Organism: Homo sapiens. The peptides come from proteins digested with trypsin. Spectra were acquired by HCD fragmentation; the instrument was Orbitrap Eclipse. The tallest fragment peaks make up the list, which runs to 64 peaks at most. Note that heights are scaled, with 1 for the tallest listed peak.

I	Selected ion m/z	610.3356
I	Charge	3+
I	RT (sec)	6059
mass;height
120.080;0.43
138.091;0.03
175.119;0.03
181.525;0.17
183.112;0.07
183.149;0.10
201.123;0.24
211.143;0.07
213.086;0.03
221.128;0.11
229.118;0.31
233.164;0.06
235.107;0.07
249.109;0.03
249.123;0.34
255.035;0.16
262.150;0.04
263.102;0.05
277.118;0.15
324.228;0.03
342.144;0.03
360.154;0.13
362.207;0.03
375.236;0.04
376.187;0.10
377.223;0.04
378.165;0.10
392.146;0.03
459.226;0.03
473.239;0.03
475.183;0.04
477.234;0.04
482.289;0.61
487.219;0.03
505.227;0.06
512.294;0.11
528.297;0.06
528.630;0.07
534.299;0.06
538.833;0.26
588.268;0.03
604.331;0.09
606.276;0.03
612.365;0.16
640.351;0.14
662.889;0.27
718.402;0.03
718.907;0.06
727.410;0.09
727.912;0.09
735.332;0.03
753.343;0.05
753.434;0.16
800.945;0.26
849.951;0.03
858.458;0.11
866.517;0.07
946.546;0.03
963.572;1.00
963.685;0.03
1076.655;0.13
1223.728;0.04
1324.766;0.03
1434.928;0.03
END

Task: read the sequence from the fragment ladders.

A neutral mass of 1827.985 Da follows from the precursor at m/z 610.3356 with charge 3+.

y-ion series, C-terminus onward, starting at 19.018 (water plus a proton):
y1 175.119: +156.101 = R
y2 262.150: +87.031 = S
y3 375.236: +113.086 = L/I
y4 512.294: +137.058 = H
y5 640.351: +128.057 = Q
y6 753.434: +113.083 = L/I
y7 866.517: +113.083 = L/I
y8 963.572: +97.055 = P
y9 1076.655: +113.083 = L/I
y10 1223.728: +147.073 = F
y11 1324.766: +101.038 = T
From the end of the y ladder to the whole peptide (MH+): 504.23 = a gap (residues unknown)

Here is the b series, read from the N-terminus and starting from a proton (1.007):
b2 229.118: +228.111 = a gap that may be D + L/I, or E + V, or M + P (this step gives no order)
b3 376.187: +147.069 = F
b4 505.227: +129.040 = E
b5 606.276: +101.049 = T
b6 753.343: +147.067 = F

Partial sequence: [228.111]FETFLPLLQHLSR. L = Leu or Ile.

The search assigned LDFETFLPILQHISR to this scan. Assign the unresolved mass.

228.111 = LD (calculated 228.111)
Peptide mass: 1827.988 Da (calculated).

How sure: confident
Fragment ions: F immonium at 120.08; y1+ at 175.12; internal-LP-CO at 183.15; a2+ at 201.12; internal-LP at 211.14; internal-TF-CO at 221.13; b2+ at 229.12; internal-DF-CO at 235.11; internal-TF at 249.12; y2+ at 262.15; internal-DF at 263.10; internal-FE at 277.12; internal-LPI at 324.23; internal-FET-H2O at 360.15; internal-TFL at 362.21; y3+ at 375.24; b3+ at 376.19; y6++ at 377.22; internal-FET at 378.17; internal-DFE at 392.15; a4+ at 477.23; y8++ at 482.29; b4-H2O+ at 487.22; b4+ at 505.23; y4+ at 512.29; y13+++ at 534.30; y9++ at 538.83; b5-H2O+ at 588.27; precursor-H2O+++ at 604.33; b5+ at 606.28; y10++ at 612.37; y5+ at 640.35; y11++ at 662.89; y12-H2O++ at 718.40; y12++ at 727.41; y12++ iso1 at 727.91; b6-H2O+ at 735.33; b6+ at 753.34; y6+ at 753.43; y13++ at 800.95; y14-NH3++ at 849.95; y14++ at 858.46; y7+ at 866.52; y8-NH3+ at 946.55; y8+ at 963.57; y9+ at 1076.66; y10+ at 1223.73; y11+ at 1324.77